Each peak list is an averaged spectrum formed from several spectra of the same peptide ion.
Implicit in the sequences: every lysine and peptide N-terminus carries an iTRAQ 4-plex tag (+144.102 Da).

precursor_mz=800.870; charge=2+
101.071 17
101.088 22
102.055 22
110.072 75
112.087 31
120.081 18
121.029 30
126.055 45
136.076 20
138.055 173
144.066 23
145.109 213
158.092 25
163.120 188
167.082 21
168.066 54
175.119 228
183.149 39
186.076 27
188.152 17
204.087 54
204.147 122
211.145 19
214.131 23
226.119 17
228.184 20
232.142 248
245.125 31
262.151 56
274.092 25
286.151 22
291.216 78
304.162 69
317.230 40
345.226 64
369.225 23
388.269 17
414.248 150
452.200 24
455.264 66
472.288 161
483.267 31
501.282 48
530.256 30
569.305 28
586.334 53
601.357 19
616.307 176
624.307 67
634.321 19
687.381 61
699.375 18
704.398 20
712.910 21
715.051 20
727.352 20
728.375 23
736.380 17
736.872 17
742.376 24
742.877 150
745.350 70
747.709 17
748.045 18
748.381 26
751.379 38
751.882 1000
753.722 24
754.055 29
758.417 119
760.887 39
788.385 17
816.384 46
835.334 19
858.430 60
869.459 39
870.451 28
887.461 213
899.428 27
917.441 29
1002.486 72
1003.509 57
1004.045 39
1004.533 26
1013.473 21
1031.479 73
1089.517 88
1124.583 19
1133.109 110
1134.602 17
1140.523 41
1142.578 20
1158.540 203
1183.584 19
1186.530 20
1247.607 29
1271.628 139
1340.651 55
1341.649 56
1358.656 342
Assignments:
- 175.119: y1
- 262.151: y2
- 472.288: y4
- 586.334: y5
- 687.381: y6
- 758.417: y7
- 887.461: y8
- 1002.486: y9
- 1089.517: y10
- 232.142: b1
- 345.226: b2
- 158.092: y1-NH3
- 245.125: y2-NH3
- 455.264: y4-NH3
- 569.305: y5-NH3
- 1158.540: y11-H3PO4
- 1271.628: y12-H3PO4
- 414.248: b3-H3PO4
- 501.282: b4-H3PO4
- 616.307: b5-H3PO4
- 745.350: b6-H3PO4
- 816.384: b7-H3PO4
- 917.441: b8-H3PO4
- 1031.479: b9-H3PO4
- 204.147: a1
- 317.230: a2
- 751.882: prec-H3PO4²⁺
- 183.149: int(PI-CO)
- 211.145: int(PI)
- 102.055: immonium E
- 112.087: immonium R-NH3
- 145.109: cleaved tag
Possible identities:
#1 SLS[Phospho]SDEATNPISR [0.98]
Mods: phosphorylation on S3; Intensity explained: 58%; Cleavages seen: 11 of 12; Source protein: FMR1-interacting protein NUFIP2 (Nufip2, Q5F2E7); Protein positions: 111-123; Protein's organism: Mus musculus; Residues whose order the peaks leave open: P10-I11

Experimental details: This one is from Mus musculus. Method used for fragmentation: HCD.